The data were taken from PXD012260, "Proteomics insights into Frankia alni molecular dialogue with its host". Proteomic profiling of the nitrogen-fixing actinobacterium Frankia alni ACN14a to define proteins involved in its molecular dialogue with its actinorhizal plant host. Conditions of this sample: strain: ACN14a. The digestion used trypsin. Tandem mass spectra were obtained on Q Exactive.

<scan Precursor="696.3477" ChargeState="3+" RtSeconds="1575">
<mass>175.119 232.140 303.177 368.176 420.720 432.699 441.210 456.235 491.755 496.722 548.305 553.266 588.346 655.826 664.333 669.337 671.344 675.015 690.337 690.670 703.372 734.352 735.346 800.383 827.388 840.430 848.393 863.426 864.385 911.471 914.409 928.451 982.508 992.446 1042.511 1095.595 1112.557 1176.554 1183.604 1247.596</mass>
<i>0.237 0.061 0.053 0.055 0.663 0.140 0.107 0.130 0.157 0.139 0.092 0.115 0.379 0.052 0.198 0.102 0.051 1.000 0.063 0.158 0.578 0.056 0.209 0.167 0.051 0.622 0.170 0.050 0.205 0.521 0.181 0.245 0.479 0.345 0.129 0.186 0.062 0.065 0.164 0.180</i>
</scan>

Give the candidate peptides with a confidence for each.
{"TRASM(ox)TAEQLAAHDATLQR": "very high"}

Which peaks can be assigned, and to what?
175.119 is y1, 303.177 is y2, 368.176 is b7 2+, 420.720 is y7 2+, 432.699 is b8 2+, 456.235 is y8 2+, 491.755 is y9 2+, 496.722 is b9 2+, 548.305 is y10 2+, 553.266 is b10 2+, 588.346 is y5, 671.344 is b7-CH4SO, 675.015 is precursor-CH4SO 3+, 690.337 is precursor-H2O 3+, 690.670 is precursor-NH3 3+, 703.372 is y6, 735.346 is b7, 827.388 is b16-H2O 2+, 840.430 is y7, 864.385 is b8, 911.471 is y8, 928.451 is b9-CH4SO, 982.508 is y9, 992.446 is b9, 1095.595 is y10, 1176.554 is b11, 1183.604 is b12-CH4SO, 1247.596 is b12

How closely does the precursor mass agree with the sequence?
By calculation the m/z is 696.3481, which means an error of -0.6 ppm.